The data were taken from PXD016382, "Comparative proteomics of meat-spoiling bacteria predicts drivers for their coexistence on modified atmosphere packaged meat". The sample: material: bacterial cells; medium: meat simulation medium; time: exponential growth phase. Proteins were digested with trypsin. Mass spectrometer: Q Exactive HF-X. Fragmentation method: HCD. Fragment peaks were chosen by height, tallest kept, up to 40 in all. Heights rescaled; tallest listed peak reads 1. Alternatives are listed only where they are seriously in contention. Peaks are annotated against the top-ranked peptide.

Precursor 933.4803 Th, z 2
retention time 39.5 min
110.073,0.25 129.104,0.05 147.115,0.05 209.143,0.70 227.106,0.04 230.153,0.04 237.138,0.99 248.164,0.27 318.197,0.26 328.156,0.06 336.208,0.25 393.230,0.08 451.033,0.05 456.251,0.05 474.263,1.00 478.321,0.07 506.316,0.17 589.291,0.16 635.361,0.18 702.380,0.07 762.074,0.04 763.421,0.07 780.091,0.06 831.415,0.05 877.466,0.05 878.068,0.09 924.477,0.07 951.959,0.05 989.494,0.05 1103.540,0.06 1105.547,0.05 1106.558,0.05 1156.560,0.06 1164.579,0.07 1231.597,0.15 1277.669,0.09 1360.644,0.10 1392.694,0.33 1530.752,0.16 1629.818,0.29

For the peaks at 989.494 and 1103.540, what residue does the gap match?
Observed difference: 114.046. Matching residue: asparagine (N). Residue mass: 114.043.

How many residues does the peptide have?
It contains 18 residues.

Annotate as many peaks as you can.
474.263 y4 | 237.138 b2 | 209.143 a2 | 1392.694 b14 | 1629.818 y16 | 248.164 y2 | 318.197 b3-18 | 336.208 b3 | 110.073 H immonium | 635.361 b6 | 506.316 b5 | 589.291 y5 | 1530.752 y15 | 1231.597 y12 | 1360.644 y13 | 1277.669 b13 | 393.230 b4 | 924.477 parent-18^2 | 763.421 b8 | 702.380 y6 | 478.321 a5 | 1164.579 b12 | 1156.560 y11-18 | 1103.540 y10 | 328.156 internal PET | 989.494 y9 | 456.251 y4-18 | 831.415 y7 | 129.104 y1-18 | 147.115 y1 | 877.466 b9 | 227.106 internal PE | 230.153 y2-18

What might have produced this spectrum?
{"HVVGLEGANSAEIDPETK": 0.99}